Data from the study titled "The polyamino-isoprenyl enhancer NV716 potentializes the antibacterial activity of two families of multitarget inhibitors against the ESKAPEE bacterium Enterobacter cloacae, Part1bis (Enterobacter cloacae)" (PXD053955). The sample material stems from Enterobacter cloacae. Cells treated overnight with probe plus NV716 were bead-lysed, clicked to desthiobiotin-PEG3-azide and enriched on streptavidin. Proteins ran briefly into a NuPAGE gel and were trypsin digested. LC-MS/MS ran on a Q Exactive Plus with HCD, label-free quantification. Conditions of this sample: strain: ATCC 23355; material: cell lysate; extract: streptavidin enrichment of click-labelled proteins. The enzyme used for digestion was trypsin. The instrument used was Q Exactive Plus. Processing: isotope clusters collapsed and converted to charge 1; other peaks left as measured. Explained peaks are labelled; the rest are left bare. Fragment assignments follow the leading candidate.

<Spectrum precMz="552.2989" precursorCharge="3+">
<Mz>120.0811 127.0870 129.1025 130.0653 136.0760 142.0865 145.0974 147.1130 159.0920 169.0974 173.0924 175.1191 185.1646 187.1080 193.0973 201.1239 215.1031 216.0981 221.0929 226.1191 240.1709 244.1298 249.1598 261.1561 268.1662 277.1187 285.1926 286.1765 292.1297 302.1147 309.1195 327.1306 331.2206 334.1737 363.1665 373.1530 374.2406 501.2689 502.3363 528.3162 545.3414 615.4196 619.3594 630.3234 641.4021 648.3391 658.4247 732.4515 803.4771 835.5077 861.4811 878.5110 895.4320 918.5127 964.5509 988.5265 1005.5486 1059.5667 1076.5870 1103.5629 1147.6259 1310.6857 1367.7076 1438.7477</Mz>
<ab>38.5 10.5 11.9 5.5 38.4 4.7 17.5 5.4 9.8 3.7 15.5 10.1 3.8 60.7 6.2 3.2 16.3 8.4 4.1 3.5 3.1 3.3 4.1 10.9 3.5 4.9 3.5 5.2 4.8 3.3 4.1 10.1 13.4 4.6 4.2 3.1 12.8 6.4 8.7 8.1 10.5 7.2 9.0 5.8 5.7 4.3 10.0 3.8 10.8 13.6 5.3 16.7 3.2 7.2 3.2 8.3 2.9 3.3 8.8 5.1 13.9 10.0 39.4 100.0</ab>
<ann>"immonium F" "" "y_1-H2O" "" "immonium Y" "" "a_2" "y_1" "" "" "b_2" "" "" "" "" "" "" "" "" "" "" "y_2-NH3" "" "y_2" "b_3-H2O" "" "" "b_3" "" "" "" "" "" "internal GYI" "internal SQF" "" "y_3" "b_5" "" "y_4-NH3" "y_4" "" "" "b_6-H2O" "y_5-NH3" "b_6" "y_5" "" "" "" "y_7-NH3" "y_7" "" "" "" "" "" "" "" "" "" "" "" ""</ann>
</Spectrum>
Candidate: TAISQFEGYIK(carb)LNK, 0.90
Calculated mass: 1653.8726 Da | Mass error: +1.4 ppm | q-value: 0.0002 | Stretches of unproven order: T1-A2, S4-Q5, G8-Y9